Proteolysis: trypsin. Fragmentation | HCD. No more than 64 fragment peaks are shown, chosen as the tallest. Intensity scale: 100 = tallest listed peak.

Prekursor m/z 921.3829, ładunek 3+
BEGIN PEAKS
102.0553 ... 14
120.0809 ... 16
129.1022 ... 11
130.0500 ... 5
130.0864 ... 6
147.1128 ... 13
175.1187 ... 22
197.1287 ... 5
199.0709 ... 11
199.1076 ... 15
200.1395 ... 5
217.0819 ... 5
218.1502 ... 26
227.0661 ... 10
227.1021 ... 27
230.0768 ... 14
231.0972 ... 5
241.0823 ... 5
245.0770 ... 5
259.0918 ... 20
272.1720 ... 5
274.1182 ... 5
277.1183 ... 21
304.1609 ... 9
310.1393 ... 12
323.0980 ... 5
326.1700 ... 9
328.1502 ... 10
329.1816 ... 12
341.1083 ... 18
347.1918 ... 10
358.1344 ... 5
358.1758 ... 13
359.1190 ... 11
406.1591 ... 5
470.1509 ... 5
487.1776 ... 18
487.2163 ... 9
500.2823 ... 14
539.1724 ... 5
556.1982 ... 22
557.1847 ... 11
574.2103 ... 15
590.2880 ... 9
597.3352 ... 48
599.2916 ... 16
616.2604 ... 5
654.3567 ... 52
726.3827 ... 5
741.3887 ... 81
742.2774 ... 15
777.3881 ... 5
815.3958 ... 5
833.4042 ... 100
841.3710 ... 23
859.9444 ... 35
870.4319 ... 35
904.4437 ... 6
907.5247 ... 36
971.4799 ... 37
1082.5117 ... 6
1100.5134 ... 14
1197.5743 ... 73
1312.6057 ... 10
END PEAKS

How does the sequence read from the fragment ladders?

Precursor m/z = 921.3829, charge = 3+, neutral mass = 2761.127 Da.

Start at 19.018 (water plus a proton) and follow the y series from the C-terminus:
y1 175.1187: +156.1009 = R
y2 304.1609: +129.0422 = E
y4 500.2823: +196.1214 = a gap that may be P + V (this step gives no order)
y5 597.3352: +97.0529 = P
y6 654.3567: +57.0215 = G
y7 741.3887: +87.0320 = S
y8 870.4319: +129.0432 = E
y9 971.4799: +101.0480 = T
y10 1100.5134: +129.0335 = E
y11 1197.5743: +97.0609 = P
y12 1312.6057: +115.0314 = D
MH+ - last y ion: 1449.53 = residues not identified by this step

Take a proton (1.007) as the start and read the b series from the N-terminus:
b1 130.0500: +129.0427 = possibly E
b2 245.0770: +115.0270 = D
b3 359.1190: +114.0420 = N
b4 487.1776: +128.0586 = Q
b5 574.2103: +87.0327 = S

The complement of y 1312.6057 lies 876.33 from b 574.2103: residues not identified by this step

From these steps alone: <gap 129.0427>DNQS<gap 876.33>DPETESGP<gap 196.1214>ER.

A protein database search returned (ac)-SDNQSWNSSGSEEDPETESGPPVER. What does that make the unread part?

- (ac)-S: calculated 129.043, observed 129.0427
- WNSSGSEE: calculated 876.325, observed 876.33
- PV: calculated 196.121, observed 196.1214
Peptide mass: 2761.122 Da (calculated).

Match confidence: almost certain, 99%
Interpreted peaks: 102.0553 -> a1+; 130.0500 -> b1+; 175.1187 -> y1+; 197.1287 -> int. PV; 199.1076 -> int. PE-CO; 217.0819 -> a2+; 227.0661 -> b2-H2O+; 227.1021 -> int. PE; 230.0768 -> int. DN; 231.0972 -> int. ET; 241.0823 -> int. EE-H2O; 245.0770 -> b2+; 259.0918 -> int. EE; 274.1182 -> int. SW; 304.1609 -> y2+; 310.1393 -> int. PET-H2O; 326.1700 -> int. PVE; 328.1502 -> int. PET; 341.1083 -> b3-H2O+; 358.1344 -> int. DNQ; 359.1190 -> b3+; 470.1509 -> b4-NH3+; 487.1776 -> b4+; 500.2823 -> y4+; 556.1982 -> b5-H2O+; 557.1847 -> b5-NH3+; 574.2103 -> b5+; 590.2880 -> y11-H2O++; 597.3352 -> y5+; 599.2916 -> y11++; 654.3567 -> y6+; 741.3887 -> y7+; 742.2774 -> b6-H2O+; 870.4319 -> y8+; 971.4799 -> y9+; 1082.5117 -> y10-H2O+; 1100.5134 -> y10+; 1197.5743 -> y11+; 1312.6057 -> y12+